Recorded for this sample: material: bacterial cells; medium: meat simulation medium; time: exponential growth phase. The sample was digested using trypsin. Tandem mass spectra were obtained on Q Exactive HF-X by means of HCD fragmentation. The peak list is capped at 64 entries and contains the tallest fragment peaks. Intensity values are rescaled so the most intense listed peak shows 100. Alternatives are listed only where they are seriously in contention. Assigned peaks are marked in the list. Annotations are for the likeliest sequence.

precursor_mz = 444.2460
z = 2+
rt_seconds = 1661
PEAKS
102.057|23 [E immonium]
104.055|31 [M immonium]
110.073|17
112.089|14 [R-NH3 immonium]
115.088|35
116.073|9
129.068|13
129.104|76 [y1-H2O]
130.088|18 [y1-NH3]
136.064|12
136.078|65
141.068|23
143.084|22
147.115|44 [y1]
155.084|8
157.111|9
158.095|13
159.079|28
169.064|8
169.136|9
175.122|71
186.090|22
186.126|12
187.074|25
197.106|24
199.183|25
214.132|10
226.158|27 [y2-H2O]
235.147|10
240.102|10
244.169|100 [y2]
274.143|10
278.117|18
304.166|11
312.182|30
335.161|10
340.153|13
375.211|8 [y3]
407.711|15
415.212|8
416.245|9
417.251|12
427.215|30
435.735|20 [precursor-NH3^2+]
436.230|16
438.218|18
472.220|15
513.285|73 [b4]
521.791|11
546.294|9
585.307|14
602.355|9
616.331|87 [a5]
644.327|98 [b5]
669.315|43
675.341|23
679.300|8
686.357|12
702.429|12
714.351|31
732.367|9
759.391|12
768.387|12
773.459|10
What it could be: {"RELNMPK": "90%"}
Modified residues: none | Formula: C37H66N12O11S | Error: +9.0 ppm | Neutral mass: 886.477 Da